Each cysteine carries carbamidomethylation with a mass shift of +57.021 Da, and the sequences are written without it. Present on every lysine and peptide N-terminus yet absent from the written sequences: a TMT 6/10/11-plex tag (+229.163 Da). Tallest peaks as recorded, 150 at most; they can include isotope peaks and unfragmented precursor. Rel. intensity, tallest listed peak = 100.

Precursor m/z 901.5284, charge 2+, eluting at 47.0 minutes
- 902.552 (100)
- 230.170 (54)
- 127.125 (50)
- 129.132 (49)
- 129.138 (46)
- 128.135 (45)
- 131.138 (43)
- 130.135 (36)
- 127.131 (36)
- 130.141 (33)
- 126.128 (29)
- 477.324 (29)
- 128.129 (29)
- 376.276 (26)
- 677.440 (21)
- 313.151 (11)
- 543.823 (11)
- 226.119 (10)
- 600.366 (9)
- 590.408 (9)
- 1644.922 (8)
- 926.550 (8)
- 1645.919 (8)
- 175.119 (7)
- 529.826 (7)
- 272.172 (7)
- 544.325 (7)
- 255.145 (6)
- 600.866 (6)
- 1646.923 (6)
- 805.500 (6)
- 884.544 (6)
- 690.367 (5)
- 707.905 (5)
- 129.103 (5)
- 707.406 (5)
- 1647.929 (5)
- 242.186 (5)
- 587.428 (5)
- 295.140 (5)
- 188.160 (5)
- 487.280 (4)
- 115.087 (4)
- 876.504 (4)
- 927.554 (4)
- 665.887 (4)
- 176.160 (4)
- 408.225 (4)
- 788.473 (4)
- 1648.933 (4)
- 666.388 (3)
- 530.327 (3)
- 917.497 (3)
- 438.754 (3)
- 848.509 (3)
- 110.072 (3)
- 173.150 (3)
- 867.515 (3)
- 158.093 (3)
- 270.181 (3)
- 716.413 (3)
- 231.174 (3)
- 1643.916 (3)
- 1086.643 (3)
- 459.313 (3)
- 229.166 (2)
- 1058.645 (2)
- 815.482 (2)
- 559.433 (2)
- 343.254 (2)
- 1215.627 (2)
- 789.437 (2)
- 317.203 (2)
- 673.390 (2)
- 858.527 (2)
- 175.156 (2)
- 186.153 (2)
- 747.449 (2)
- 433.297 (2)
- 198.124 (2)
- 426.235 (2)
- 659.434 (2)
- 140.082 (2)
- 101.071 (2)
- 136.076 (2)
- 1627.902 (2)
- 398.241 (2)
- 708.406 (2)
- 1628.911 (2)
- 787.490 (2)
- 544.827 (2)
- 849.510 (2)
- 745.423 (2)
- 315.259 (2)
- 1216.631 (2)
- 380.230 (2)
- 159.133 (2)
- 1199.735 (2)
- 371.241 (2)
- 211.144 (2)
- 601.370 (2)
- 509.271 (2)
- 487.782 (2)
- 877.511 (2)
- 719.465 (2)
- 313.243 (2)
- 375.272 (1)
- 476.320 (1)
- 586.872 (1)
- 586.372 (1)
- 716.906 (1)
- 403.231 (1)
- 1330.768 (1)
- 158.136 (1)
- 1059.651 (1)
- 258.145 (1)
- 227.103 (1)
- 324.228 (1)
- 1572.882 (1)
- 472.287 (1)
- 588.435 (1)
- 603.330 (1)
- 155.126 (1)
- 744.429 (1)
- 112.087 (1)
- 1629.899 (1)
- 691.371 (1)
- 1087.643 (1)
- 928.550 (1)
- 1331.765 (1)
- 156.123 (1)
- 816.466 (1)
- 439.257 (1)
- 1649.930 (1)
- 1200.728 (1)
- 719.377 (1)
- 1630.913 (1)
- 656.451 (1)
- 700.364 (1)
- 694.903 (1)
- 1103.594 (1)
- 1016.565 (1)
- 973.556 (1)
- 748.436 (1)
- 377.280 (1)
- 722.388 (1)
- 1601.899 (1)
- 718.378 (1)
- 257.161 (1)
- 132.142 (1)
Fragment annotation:
mz,ion
175.119,y1
272.172,y2
371.241,y3
472.287,y4
603.330,y5
716.413,y6
926.550,y8
1215.627,y10
587.428,b1
876.504,b3
973.556,b4
1086.643,b5
543.823,b5++
1199.735,b6
600.366,b6++
1330.768,b7
665.887,b7++
158.093,y1-NH3
255.145,y2-NH3
707.406,b8-H2O++
559.433,a1
719.465,a2
848.509,a3
1058.645,a5
324.228,PII internal
112.087,R-NH3 immonium
230.170,whole tag
126.128,tag reporter
127.125,tag reporter
127.131,tag reporter
128.129,tag reporter
128.135,tag reporter
129.132,tag reporter
129.138,tag reporter
130.135,tag reporter
130.141,tag reporter
131.138,tag reporter
132.142,tag reporter isotope
231.174,whole tag isotope
544.325,b5++ isotope
544.827,b5++ 2nd isotope
588.435,b1 isotope
600.866,b6++ isotope
601.370,b6++ 2nd isotope
666.388,b7++ isotope
707.905,b8-H2O++ isotope
708.406,b8-H2O++ 2nd isotope
849.510,a3 isotope
877.511,b3 isotope
927.554,y8 isotope
928.550,y8 2nd isotope
1059.651,a5 isotope
1087.643,b5 isotope
1216.631,y10 isotope
1331.765,b7 isotope
First choice: KCEPIIMTVPR
Probability: 0.99
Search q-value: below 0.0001
Neutral mass: 1801.042 Da

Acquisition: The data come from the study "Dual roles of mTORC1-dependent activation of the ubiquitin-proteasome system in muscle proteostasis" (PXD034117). Source species: Mus musculus. The peptides come from proteins digested with trypsin. These spectra were measured on Q Exactive HF.